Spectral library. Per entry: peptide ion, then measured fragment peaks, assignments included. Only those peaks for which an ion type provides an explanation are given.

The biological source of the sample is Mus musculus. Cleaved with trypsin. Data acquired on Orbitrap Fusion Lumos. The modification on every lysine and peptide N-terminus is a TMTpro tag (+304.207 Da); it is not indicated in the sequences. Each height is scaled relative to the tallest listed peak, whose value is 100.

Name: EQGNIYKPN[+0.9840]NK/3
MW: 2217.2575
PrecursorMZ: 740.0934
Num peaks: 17
305.214 44 intact tag
389.227 7 y4^2+
406.263 31 a1
434.258 25 b1
451.320 26 y1
534.320 43 a2
562.317 8 b2
565.363 67 y2
619.337 12 b3
680.392 21 y3
733.380 29 b4
777.442 100 y4
818.474 12 a5
846.464 28 b5
1009.532 23 b6
1441.834 58 b7
1653.911 33 b9
ID confidence: 0.99

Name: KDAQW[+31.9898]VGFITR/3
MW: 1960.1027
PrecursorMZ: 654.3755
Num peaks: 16
120.081 18 immonium F
175.119 77 y1
259.141 17 y2-NH3
305.214 69 intact tag
369.260 13 b1^2+
426.775 34 b2^2+
526.320 13 b4^2+
593.341 14 y5
635.358 14 b5^2+
692.407 25 y6
843.476 12 b9^2+
893.452 56 y7-NH3
910.476 15 y7
1109.571 100 y9
1224.604 22 y10
1425.801 23 b7
ID confidence: 0.90

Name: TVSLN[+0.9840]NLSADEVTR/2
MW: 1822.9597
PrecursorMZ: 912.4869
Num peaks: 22
175.118 35 y1
259.140 7 y2-NH3
305.213 17 intact tag
375.234 14 y3
378.266 7 a1
406.261 35 b1
477.333 8 a2
487.317 6 b2-H2O
504.276 80 y4
505.330 26 b2
574.355 6 b3-H2O
592.362 24 b3
619.304 6 y5
705.443 18 b4
777.371 6 y7
820.472 35 b5
890.460 9 y8
934.516 5 b6
987.474 7 y9-NH3
1004.499 100 y9
1119.525 33 y10
1319.637 8 y12
ID confidence: 0.99

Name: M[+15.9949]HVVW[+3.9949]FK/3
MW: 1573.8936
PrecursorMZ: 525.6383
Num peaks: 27
110.071 18 immonium H
120.080 2 immonium F
171.149 3 int. VV-CO
199.144 1 int. VV
209.139 2 int. HV-CO
237.134 1 int. HV
290.150 3 int. VW[+3.9949]
305.214 8 intact tag
451.319 34 y1
452.250 24 b1
561.313 63 a2
589.308 100 b2
598.388 41 y2
624.378 15 b3-CH4SO
660.381 38 a3
688.377 23 b3
723.448 4 b4-CH4SO
759.450 2 a4
770.449 2 y3-H2O
771.436 8 y3-NH3
787.446 5 b4
788.460 22 y3
869.517 1 y4-H2O
887.528 14 y4
913.521 2 b5-CH4SO
977.517 2 b5
986.597 1 y5
ID confidence: 0.90